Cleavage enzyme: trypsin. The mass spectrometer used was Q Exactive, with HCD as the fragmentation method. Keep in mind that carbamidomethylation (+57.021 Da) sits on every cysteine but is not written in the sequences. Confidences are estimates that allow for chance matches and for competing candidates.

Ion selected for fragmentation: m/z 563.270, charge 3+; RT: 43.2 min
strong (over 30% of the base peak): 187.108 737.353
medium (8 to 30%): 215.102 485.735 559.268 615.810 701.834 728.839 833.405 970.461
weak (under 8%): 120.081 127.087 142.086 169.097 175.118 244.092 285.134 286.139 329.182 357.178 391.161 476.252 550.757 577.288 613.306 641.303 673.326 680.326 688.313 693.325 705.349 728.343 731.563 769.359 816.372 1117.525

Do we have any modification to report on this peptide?
The answer is yes: a diglycine remnant of ubiquitin on K12.

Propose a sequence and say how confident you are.
1. DVAGDIFHQQCK(+114.04)R: 0.99

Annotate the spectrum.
{"a2+": 187.108, "y11++": 737.353, "b2+": 215.102, "y10++": 701.834, "y5+": 833.405, "y6++": 485.735, "y6+": 970.461, "y7++": 559.268, "y8++": 615.810, "y11-NH3++": 728.839, "y4+": 705.349, "int. AGD": 244.092, "y7+": 1117.525, "y9++": 673.326, "y1+": 175.118, "y3+": 577.288, "y10-NH3++": 693.325, "int. AGDI": 357.178, "b3+": 286.139, "Imm-F": 120.081, "y5-NH3+": 816.372, "int. FH": 285.134, "y7-NH3++": 550.757, "y11-H2O++": 728.343, "y4-NH3+": 688.313}

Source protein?
Glucose-6-phosphate 1-dehydrogenase X (G6pdx, Q00612), residues 375 to 387.

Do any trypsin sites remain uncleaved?
No.

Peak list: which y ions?
y1, y3, y4, y5, y6, y7, y8, y9, y10 and y11.